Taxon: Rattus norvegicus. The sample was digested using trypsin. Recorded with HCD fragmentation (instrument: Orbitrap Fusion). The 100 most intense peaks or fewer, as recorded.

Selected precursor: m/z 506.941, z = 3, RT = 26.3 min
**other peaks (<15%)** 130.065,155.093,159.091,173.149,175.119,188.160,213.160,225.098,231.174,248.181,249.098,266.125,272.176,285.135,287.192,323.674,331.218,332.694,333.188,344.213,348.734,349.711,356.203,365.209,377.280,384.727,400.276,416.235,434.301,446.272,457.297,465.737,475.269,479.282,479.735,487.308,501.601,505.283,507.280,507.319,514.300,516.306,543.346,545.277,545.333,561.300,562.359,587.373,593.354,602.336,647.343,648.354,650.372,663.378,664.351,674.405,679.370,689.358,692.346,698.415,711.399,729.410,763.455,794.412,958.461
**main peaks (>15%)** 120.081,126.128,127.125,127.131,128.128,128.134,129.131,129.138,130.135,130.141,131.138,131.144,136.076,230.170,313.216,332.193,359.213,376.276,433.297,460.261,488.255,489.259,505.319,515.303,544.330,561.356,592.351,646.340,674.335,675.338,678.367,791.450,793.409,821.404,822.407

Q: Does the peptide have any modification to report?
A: Yes, modified as follows: a TMT 6/10/11-plex tag on the N-terminus and a TMT 6/10/11-plex tag on K8.

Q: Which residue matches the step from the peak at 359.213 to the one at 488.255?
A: The two peaks differ by 129.042; this matches glutamate (E), residue mass 129.043.

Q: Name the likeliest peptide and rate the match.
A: [TMT6plex]-EEWFHQGK[TMT6plex] (prob. 0.99)

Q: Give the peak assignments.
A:
- b2, 488.255
- b3, 674.335
- y2, 433.297
- y3, 561.356
- intact tag, 230.170
- b4, 821.404
- y1, 376.276
- reporter, 130.135
- imm F, 120.081
- reporter, 127.131
- reporter, 128.134
- a3, 646.340
- reporter, 130.141
- reporter, 129.131
- reporter, 126.128
- reporter, 128.128
- reporter, 131.138
- reporter, 127.125
- a4, 793.409
- reporter, 129.138
- reporter, 131.144
- b3 iso1, 675.338
- y3-NH3, 544.330
- b1, 359.213
- b4 iso1, 822.407
- a2, 460.261
- b2 iso1, 489.259
- imm W, 159.091
- y3 iso1, 562.359
- y2 iso1, 434.301
- a4 iso1, 794.412
- y4^2+, 349.711
- y4, 698.415
- a3 iso1, 647.343
- y3-H2O, 543.346
- internal HQ, 266.125
- a1, 331.218
- y3-NH3 iso1, 545.333
- internal FH, 285.135
- y1 iso1, 377.280
- intact tag iso1, 231.174
- b5^2+, 479.735
- b5, 958.461